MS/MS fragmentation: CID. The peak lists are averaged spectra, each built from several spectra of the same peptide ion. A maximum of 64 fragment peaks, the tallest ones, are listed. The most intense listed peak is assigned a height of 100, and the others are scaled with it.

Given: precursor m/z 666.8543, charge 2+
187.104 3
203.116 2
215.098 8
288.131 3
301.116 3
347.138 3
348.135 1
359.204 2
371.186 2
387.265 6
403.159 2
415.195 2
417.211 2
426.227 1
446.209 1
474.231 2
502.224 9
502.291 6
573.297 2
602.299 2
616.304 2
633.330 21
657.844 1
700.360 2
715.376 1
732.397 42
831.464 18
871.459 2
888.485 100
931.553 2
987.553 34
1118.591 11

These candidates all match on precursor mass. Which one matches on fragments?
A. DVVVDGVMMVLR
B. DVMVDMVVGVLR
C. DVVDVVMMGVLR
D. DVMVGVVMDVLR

D, i.e. DVMVGVVMDVLR. The matched b and y ions number 3 for A, 5 for B, 3 for C and 11 for D.

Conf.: 0.99
Explained peaks: a2+ at 187.104; b2+ at 215.098; int. MVG at 288.131; y3+ at 387.265; a5+ at 474.231; b5+ at 502.224; y4+ at 502.291; y5-NH3+ at 616.304; y5+ at 633.330; precursor-H2O++ at 657.844; b7+ at 700.360; y6-NH3+ at 715.376; y6+ at 732.397; y7+ at 831.464; y8-NH3+ at 871.459; y8+ at 888.485; y9+ at 987.553; y10+ at 1118.591